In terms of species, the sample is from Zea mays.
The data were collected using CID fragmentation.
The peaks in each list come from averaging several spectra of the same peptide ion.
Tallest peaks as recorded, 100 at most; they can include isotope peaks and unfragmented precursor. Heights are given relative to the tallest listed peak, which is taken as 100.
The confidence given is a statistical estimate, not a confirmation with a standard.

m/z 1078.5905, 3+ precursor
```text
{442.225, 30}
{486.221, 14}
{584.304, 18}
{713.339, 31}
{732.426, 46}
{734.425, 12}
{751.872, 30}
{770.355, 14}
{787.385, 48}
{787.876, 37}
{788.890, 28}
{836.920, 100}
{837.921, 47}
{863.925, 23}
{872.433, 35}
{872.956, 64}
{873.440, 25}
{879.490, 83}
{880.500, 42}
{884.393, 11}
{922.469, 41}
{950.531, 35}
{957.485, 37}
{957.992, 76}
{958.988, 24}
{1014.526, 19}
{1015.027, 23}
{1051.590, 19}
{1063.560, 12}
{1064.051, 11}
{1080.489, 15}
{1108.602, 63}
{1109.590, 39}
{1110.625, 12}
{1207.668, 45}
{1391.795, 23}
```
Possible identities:
- AVGDVAAEGNTYLIAGAVAVALVGTAFPILFSR, 0.90
PTMs: none | Matched intensity: 40%
Fragment annotation: 732.426 is y(6); 879.490 is y(7); 950.531 is y(8); 1051.590 is y(9); 1108.602 is y(10); 1207.668 is y(11); 1391.795 is y(13); 442.225 is b(5); 584.304 is b(7); 713.339 is b(8); 770.355 is b(9); 884.393 is b(10); 880.500 is y(7)+i; 1109.590 is y(10)+i